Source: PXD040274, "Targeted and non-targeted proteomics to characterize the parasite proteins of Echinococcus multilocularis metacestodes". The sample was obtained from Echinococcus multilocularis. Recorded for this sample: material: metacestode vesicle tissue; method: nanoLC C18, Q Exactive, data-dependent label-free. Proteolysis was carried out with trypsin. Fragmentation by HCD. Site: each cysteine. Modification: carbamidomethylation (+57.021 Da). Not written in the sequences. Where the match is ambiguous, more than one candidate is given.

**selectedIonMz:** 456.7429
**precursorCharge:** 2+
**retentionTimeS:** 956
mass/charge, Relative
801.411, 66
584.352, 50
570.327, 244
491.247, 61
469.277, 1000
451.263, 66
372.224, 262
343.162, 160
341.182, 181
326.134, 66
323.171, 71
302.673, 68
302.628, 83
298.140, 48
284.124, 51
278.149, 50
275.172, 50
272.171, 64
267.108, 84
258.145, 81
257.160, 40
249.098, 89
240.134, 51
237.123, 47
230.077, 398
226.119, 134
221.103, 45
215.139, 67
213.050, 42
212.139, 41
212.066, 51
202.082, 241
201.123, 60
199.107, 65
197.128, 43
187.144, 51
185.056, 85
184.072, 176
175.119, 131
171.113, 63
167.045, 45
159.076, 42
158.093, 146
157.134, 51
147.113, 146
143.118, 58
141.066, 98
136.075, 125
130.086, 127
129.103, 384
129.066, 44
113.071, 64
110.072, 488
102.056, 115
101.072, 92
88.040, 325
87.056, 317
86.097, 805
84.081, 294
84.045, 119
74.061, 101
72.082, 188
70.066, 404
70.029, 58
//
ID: NDLTPPQK (confident, 99%)
Modified residues: none | Calculated monoisotopic mass: 911.4712 Da | Matched intensity: 67% | Backbone bonds with an ion: 6 of 7 | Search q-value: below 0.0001 | Taxon: Echinococcus multilocularis | Observed mass: 911.471 Da | Order taken from the database: N1-D2
Fragment matches: 70.066 [Imm-P] | 74.061 [Imm-T] | 84.045 [Imm-Q-17] | 84.081 [Imm-K-17] | 86.097 [Imm-L/I] | 87.056 [a1] | 88.040 [Imm-D] | 101.072 [Imm-Q] | 129.103 [y1-18] | 130.086 [y1-17] | 147.113 [y1] | 171.113 [internal TP-28] | 187.144 [internal LT-28] | 197.128 [internal LT-18] | 199.107 [internal TP] | 202.082 [a2] | 212.066 [b2-18] | 213.050 [b2-17] | 215.139 [internal LT] | 226.119 [internal PQ] | 230.077 [b2] | 257.160 [y2-18] | 258.145 [y2-17] | 275.172 [y2] | 323.171 [internal PPQ] | 326.134 [b3-17] | 343.162 [b3] | 372.224 [y3] | 451.263 [y4-18] | 469.277 [y4] | 570.327 [y5]